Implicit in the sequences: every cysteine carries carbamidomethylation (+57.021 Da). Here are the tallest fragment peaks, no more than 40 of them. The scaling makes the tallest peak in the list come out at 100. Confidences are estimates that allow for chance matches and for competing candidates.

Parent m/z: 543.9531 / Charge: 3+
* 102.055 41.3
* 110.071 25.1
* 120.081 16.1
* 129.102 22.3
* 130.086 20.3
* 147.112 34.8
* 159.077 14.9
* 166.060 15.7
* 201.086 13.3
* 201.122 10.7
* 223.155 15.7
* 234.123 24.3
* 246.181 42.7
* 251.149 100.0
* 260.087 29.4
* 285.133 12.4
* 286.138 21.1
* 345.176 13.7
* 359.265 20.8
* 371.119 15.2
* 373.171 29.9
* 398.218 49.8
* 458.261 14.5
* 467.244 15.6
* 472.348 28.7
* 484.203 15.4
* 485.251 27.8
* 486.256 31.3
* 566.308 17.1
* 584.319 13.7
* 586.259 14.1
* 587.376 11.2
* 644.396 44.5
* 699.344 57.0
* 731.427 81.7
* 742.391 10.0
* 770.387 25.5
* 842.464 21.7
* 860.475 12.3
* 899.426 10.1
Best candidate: LHFSVDAESGDLLVK (prob. 99%)
Modified residues: none; Error: -2.2 ppm; Intensity explained: 86%; Cleavages seen: 13 of 14
Matched peaks: 147.11 (y1) | 246.18 (y2) | 359.27 (y3) | 472.35 (y4) | 587.38 (y5) | 644.40 (y6) | 731.43 (y7) | 860.48 (y8) | 251.15 (b2) | 398.22 (b3) | 485.25 (b4) | 584.32 (b5) | 699.34 (b6) | 770.39 (b7) | 899.43 (b8) | 129.10 (y1-H2O) | 130.09 (y1-NH3) | 842.46 (y8-H2O) | 467.24 (b4-H2O) | 234.12 (b4-H2O^2+) | 566.31 (b5-H2O) | 223.16 (a2) | 742.39 (a7) | 201.09 (int(AE)) | 260.09 (int(SGD)) | 285.13 (int(HF)) | 286.14 (int(VDA)) | 373.17 (int(SVDA)) | 102.06 (E immonium) | 110.07 (H immonium) | 120.08 (F immonium)

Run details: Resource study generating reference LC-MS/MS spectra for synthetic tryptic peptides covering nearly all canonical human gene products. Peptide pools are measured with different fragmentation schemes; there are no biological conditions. Fragmentation mode: HCD. Material: synthetic peptides.